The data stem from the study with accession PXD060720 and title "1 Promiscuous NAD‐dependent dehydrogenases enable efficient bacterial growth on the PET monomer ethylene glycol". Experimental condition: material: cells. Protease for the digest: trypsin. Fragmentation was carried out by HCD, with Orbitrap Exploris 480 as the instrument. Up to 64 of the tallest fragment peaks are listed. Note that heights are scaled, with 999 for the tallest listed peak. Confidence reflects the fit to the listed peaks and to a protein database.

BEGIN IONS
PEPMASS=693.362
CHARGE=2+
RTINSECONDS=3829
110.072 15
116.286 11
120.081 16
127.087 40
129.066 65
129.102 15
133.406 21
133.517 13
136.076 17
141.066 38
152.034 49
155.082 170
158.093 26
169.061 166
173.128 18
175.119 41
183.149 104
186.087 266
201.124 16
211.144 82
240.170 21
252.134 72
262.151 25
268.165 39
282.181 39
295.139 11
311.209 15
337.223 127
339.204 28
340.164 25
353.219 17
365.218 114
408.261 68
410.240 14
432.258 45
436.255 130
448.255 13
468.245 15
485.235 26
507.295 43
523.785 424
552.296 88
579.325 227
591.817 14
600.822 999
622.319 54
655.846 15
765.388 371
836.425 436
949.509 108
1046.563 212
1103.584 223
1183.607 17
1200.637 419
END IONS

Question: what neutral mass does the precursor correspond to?
Mass (neutral) 1384.709 Da, computed as (m/z − 1.00728) × 2.

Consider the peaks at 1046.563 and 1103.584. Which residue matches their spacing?
Gap 57.021: glycine (G), residue mass 57.021.

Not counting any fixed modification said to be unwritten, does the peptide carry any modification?
No, nothing to report.

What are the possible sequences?
GQPGPLAADFGLSR - 0.99

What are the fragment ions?
600.82 y12 2+ | 836.43 y8 | 523.79 y10 2+ | 1200.64 y12 | 765.39 y7 | 186.09 b2 | 579.33 y5 | 1103.58 y11 | 1046.56 y10 | 155.08 PG internal | 169.06 b2-NH3 | 436.26 PGPLA internal | 365.22 PGPL internal | 949.51 y9 | 183.15 PL-CO internal | 552.30 y11 2+ | 211.14 PL internal | 252.13 PGP internal | 432.26 y4 | 507.30 PGPLAA internal | 175.12 y1 | 127.09 PG-CO internal | 268.17 GPL internal | 282.18 PLA internal | 339.20 GPLA internal | 158.09 a2 | 340.16 b4 | 262.15 y2 | 173.13 LS-CO internal | 1183.61 y12-NH3 | 353.22 PLAA internal | 120.08 immonium F | 201.12 LS internal | 655.85 y13-H2O 2+ | 468.25 PLAAD internal | 591.82 y12-H2O 2+

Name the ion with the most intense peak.
The signal at m/z 600.822 is annotated y12 2+: the last 12 residues (PGPLAADFGLSR), charge 2+.

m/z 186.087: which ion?
m/z 186.087 is labelled b2, which refers to the first 2 residues (GQ), charge 1+.